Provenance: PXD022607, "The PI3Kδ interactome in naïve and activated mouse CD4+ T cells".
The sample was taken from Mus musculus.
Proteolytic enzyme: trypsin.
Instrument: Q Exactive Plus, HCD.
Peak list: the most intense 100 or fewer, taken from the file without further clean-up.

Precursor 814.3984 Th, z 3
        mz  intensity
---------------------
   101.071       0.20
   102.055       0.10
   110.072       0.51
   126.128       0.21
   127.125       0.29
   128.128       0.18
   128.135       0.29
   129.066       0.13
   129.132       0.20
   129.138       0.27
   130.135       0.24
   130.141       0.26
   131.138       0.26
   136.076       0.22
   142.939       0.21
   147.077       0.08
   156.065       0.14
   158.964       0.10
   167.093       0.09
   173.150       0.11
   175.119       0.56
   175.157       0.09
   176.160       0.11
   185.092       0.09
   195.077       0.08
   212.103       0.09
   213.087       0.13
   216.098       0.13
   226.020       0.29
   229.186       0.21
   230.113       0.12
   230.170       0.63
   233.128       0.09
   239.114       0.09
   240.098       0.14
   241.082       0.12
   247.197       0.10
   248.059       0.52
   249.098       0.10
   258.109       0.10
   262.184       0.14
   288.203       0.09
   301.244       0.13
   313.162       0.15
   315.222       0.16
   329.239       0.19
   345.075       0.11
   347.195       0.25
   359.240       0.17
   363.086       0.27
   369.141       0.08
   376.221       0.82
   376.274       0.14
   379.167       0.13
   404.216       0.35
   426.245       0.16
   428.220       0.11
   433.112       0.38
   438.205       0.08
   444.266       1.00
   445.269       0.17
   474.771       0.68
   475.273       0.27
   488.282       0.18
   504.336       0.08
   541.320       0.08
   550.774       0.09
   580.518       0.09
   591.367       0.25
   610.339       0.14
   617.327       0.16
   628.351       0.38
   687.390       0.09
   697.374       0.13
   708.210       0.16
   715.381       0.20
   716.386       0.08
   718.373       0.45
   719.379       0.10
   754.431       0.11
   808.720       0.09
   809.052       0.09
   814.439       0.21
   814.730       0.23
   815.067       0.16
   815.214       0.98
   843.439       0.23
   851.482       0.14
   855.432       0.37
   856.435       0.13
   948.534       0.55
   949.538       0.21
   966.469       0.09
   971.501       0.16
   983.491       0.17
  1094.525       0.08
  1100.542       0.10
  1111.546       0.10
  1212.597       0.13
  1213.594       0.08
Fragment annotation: 101.071 Imm-Q; 102.055 Imm-E; 110.072 Imm-H; 126.128 reporter ion; 127.125 reporter ion; 128.128 reporter ion; 128.135 reporter ion; 129.132 reporter ion; 129.138 reporter ion; 130.135 reporter ion; 130.141 reporter ion; 131.138 reporter ion; 175.119 y1; 230.170 whole tag; 288.203 y2; 301.244 a1; 329.239 b1; 359.240 y3; 428.220 y7^2; 444.266 b2; 445.269 b2 13C; 488.282 y4; 541.320 b3; 610.339 b4-H2O; 617.327 y5; 628.351 b4; 687.390 a5; 697.374 b5-H2O; 715.381 b5; 716.386 b5 13C; 718.373 y6; 719.379 y6 13C; 808.720 p-NH3^3; 809.052 p-NH3^3 13C; 843.439 b6; 855.432 y7; 856.435 y7 13C; 966.469 y8-NH3; 971.501 b7; 983.491 y8; 1094.525 y9-NH3; 1100.542 b8; 1111.546 y9; 1212.597 y10; 1213.594 y10 13C
Putative peptide: [+229.1629]-VDPSSQQEETQQHTEEALR
Match confidence: 0.90
Mods: a TMT 6/10/11-plex tag on the N-terminus
Formula: C97[13C]4H162N29[15N]O40
Theoretical neutral mass: 2440.1669 Da
Share of listed intensity explained: 47%
Protein: Rho GTPase-activating protein 19 (Arhgap19, Q8BRH3)
Neutral mass: 2440.173 Da
Residues whose order the peaks leave open: none